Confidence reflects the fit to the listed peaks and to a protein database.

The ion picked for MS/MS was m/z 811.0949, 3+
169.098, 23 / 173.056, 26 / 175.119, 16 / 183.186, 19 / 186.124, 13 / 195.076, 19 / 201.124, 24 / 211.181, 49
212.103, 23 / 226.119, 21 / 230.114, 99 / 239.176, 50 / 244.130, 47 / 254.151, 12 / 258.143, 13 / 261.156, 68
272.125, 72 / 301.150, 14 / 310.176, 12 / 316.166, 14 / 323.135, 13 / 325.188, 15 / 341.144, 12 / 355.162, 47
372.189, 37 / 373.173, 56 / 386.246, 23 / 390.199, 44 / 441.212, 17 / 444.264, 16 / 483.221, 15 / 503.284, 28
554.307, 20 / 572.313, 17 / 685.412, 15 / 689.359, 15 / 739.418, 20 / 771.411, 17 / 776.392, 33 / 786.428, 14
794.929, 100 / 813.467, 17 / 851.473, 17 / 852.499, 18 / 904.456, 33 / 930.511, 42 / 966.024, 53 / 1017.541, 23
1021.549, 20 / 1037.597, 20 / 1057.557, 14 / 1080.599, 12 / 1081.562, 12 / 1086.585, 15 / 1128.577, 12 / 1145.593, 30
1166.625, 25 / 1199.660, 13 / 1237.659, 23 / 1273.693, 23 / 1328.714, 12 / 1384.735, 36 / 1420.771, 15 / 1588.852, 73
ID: DGVTQAGTLPAFKQIQSWIENK
Confidence: very strong, 99%
Alternatives: none found
Chemical formula: C109H171N29O34 | Calculated monoisotopic mass: 2430.2543 Da | Matched intensity: 65% | Precursor neutral mass: 2430.263 Da | Stretches of unproven order: D1-G2, G7-T8, P10-A11, N21-K22
Identified fragments: 169.098 [internal-PA], 173.056 [b2], 201.124 [internal-VT], 212.103 [internal-TQ-H2O], 230.114 [internal-TQ], 244.130 [a3], 261.156 [y2], 272.125 [b3], 301.150 [internal-TQA], 316.166 [internal-PAF], 355.162 [b4-H2O], 372.189 [y3-H2O], 373.173 [b4], 390.199 [y3], 444.264 [internal-PAFK], 483.221 [b5-H2O], 503.284 [y4], 689.359 [y5], 776.392 [y6], 794.929 [y13++], 851.473 [y14++], 904.456 [y7], 930.511 [y16++], 966.024 [y17++], 1017.541 [y8], 1021.549 [b19++], 1128.577 [y9-NH3], 1145.593 [y9], 1273.693 [y10], 1420.771 [y11], 1588.852 [y13]

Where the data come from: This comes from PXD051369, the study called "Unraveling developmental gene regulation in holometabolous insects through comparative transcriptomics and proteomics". The sample analysed here came from Bombyx mori. Recorded for this sample: material: whole animal; time: egg, freshly laid (white); stage: egg. Digestion was done with trypsin. Fragment spectra were generated by HCD and measured on Orbitrap Exploris 480.